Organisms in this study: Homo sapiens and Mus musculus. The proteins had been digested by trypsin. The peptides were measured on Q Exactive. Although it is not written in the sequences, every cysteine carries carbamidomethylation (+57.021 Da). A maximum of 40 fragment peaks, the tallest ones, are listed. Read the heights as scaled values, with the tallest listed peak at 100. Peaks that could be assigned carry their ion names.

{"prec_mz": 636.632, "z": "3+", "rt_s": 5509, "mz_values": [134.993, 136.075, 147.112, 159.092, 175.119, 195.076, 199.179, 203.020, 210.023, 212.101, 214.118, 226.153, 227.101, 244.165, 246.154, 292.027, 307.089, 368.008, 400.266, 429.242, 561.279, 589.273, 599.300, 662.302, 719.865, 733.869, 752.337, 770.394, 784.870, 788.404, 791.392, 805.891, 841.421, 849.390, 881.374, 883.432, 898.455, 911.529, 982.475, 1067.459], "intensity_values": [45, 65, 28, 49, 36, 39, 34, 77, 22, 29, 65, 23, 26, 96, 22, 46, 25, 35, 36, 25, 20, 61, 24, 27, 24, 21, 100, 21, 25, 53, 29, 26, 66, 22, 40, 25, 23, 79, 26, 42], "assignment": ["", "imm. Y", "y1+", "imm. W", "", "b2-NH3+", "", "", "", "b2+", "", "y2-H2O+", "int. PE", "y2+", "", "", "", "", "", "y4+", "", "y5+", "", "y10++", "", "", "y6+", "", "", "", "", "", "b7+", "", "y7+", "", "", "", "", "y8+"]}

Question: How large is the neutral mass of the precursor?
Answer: 1906.874 Da, i.e. (m/z − 1.00728) × 3.

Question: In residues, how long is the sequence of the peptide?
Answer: Its length is 15 residues.

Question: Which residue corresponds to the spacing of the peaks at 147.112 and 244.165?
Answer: The step is 97.053; proline (P) has residue mass 97.053 and matches it.

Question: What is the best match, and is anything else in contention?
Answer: NPEMLKQWEYCGQPK (99%)

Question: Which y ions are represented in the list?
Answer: y1, y2, y4, y5, y6, y7, y8 and y10.

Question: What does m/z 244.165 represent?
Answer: Assignment for m/z 244.165: y2+, i.e. the last 2 residues (PK), charge 1+.

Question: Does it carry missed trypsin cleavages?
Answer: Uncut after K6; total 1.

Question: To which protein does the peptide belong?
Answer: Peptidyl-tRNA hydrolase 2, mitochondrial (PTRH2, Q9Y3E5, Homo sapiens), residues 101 to 115.